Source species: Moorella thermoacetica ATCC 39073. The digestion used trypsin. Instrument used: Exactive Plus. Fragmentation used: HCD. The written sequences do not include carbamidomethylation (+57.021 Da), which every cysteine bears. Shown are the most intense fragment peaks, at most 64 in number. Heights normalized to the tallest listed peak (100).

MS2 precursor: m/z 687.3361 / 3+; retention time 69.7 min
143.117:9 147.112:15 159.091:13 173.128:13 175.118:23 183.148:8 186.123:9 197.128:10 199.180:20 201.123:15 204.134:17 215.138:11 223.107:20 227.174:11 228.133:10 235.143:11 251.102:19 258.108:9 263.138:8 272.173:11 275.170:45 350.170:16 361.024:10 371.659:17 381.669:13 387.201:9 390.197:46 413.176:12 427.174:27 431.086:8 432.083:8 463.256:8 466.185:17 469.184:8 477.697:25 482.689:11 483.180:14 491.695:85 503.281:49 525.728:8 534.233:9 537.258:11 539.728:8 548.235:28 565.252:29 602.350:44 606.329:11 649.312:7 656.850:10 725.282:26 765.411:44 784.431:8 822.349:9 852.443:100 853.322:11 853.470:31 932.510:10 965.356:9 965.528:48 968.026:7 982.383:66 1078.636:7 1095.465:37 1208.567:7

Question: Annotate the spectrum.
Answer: 147.112 [y1], 173.128 [int(LS-CO)], 186.123 [y2-H2O], 199.180 [int(LL-CO)], 201.123 [int(LS)], 204.134 [y2], 223.107 [int(SY-CO)], 227.174 [int(LL)], 235.143 [int(YV-CO)], 251.102 [int(SY)], 258.108 [int(QE)], 263.138 [int(YV)], 275.170 [y3], 350.170 [int(SYV)], 390.197 [y4], 427.174 [b7^2], 463.256 [int(LSYV)], 466.185 [b4], 482.689 [b8-H2O^2], 483.180 [b8-NH3^2], 491.695 [b8^2], 503.281 [y5], 537.258 [a5], 539.728 [b9-NH3^2], 548.235 [b9^2], 565.252 [b5], 602.350 [y6], 725.282 [b6], 765.411 [y7], 852.443 [y8], 965.356 [b8-NH3], 965.528 [y9], 982.383 [b8], 1095.465 [b9]

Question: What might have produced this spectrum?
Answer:
#1 CPAHVCQELLSYVIDAGK 99%

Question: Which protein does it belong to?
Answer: NAD(P)-dependent iron-only hydrogenase diaphorase component flavoprotein (Moth_1718, Q2RHR9), residues 553 to 570; it is shared, with other genes numbering 1.

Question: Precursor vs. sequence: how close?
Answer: Theoretical m/z 687.3362; mass error -0.1 ppm.

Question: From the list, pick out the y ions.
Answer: y1, y2, y3, y4, y5, y6, y7, y8 and y9.

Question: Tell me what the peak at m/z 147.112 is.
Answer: The ion at m/z 147.112 is y1, corresponding to the last residue (K), charge 1+.